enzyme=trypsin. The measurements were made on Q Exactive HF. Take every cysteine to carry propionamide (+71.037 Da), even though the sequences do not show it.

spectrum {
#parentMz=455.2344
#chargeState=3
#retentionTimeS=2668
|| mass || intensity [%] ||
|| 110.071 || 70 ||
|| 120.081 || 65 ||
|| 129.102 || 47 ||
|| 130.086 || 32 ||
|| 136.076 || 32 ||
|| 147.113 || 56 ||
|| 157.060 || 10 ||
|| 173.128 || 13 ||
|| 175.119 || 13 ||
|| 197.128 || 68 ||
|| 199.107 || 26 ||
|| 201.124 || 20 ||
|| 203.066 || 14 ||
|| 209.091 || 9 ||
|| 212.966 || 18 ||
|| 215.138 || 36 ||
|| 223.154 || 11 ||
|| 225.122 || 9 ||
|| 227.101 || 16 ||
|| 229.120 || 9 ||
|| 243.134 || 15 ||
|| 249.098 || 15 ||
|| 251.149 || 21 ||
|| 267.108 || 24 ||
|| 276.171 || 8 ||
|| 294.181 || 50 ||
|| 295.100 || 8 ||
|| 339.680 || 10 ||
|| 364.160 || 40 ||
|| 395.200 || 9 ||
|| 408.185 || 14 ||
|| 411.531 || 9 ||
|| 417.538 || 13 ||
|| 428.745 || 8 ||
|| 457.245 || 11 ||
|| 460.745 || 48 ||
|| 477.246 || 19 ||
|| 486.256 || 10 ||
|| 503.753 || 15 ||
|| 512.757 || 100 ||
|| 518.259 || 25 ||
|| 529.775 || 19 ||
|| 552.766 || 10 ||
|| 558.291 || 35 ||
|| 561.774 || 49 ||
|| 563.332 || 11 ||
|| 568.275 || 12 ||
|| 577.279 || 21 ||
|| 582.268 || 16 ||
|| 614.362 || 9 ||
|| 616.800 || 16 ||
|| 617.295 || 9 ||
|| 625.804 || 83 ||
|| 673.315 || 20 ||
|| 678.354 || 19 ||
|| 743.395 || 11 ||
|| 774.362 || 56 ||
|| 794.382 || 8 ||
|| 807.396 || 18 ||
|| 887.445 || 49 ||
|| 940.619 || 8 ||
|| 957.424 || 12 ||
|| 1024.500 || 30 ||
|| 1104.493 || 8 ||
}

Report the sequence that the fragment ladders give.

The neutral mass of the precursor (m/z 455.2344, 3+) is 1362.681 Da.

The y ladder begins at 19.018 (water plus a proton) and is read from the C-terminus:
y1 147.113: +128.095 = K
y2 294.181: +147.068 = F
y3 457.245: +163.064 = Y
y4 558.291: +101.046 = T
y5 673.315: +115.024 = D
y6 774.362: +101.047 = T
y7 887.445: +113.083 = L/I
y8 1024.500: +137.055 = H
Subtract the last y ion from the whole peptide (MH+): 339.19 = an unresolved gap

What the steps support is <gap 339.19>HLTDTYFK; they leave the rest open. L stands for leucine or isoleucine, which have the same mass.

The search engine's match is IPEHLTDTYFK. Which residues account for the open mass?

- IPE: calculated 339.179, observed 339.19
Total: 1362.682 Da calculated, 1362.681 Da from the precursor.

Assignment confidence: 99%
Assignments: 147.113 [y(1)], 294.181 [y(2)], 457.245 [y(3)], 558.291 [y(4)], 673.315 [y(5)], 774.362 [y(6)], 887.445 [y(7)], 1024.500 [y(8)], 512.757 [y(8)²⁺], 577.279 [y(9)²⁺], 625.804 [y(10)²⁺], 417.538 [y(10)³⁺], 477.246 [b(4)], 129.102 [y(1)-H2O], 130.086 [y(1)-NH3], 276.171 [y(2)-H2O], 503.753 [y(8)-H2O²⁺], 568.275 [y(9)-H2O²⁺], 616.800 [y(10)-H2O²⁺], 617.295 [y(10)-NH3²⁺], 197.128 [internal LT-H2O], 199.107 [internal PE-CO], 209.091 [internal PE-H2O], 215.138 [internal LT], 223.154 [internal HL-CO], 227.101 [internal PE], 249.098 [internal EH-H2O], 251.149 [internal HL], 267.108 [internal EH], 364.160 [internal PEH], 110.071 [immonium H], 120.081 [immonium F], 136.076 [immonium Y]